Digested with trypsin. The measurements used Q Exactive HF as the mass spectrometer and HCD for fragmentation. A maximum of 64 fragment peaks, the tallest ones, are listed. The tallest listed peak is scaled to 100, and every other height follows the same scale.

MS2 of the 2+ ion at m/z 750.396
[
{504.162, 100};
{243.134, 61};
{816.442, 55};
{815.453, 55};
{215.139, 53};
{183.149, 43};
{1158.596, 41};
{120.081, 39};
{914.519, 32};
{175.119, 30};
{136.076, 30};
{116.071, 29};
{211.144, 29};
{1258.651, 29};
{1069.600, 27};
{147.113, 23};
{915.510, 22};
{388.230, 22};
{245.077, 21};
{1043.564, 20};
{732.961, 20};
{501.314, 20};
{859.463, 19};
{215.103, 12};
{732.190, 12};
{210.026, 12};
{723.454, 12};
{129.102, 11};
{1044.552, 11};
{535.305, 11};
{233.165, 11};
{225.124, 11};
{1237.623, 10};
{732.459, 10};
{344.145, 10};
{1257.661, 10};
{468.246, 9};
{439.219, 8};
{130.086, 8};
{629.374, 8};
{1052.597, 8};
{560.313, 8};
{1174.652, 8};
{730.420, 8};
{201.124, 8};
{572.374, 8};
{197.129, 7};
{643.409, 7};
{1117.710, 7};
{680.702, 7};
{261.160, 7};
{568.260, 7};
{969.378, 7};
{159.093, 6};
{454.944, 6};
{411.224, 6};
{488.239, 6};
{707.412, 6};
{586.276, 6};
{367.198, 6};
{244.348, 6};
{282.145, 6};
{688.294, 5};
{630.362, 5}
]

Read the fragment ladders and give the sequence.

For precursor m/z 750.396 and charge 2+: neutral mass 1498.777 Da.

y fragments, read from the C-terminus, starting with one water and one proton (19.018):
y1 175.119: +156.101 = R
y3 388.230: +213.111 = a mass that would fit G + R, or N + V
y4 501.314: +113.084 = L/I
y5 629.374: +128.060 = Q
y6 815.453: +186.079 = W
y7 914.519: +99.066 = V
y8 1043.564: +129.045 = E
y9 1158.596: +115.032 = D
y10 1257.661: +99.065 = V
Step from the final y ion to the whole peptide (MH+): 242.12 = a mass that would fit E + L/I, or K + N

b ions in order from the N-terminus, measured from a proton (1.007):
b2 243.134: +242.127 = a mass that would fit E + L/I, or K + N
b 586.276: +343.142 = an unresolved gap

Result: [242.127]VDEVWQL[213.111]R, incomplete where a mass is shown. Read L as L or I.

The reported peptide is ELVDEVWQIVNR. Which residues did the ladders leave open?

EL weighs 242.127, for the gap of 242.127.
VN weighs 213.111, for the gap of 213.111.
Calculated mass 1498.778 Da; observed 1498.777 Da.

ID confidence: 99%
Interpreted peaks: 159.093 (immonium W), 175.119 (y1), 215.139 (a2), 225.124 (b2-H2O), 243.134 (b2), 344.145 (int VDE), 388.230 (y3), 439.219 (b4-H2O), 501.314 (y4), 568.260 (b5-H2O), 586.276 (b5), 629.374 (y5), 815.453 (y6), 914.519 (y7), 1043.564 (y8), 1158.596 (y9), 1257.661 (y10)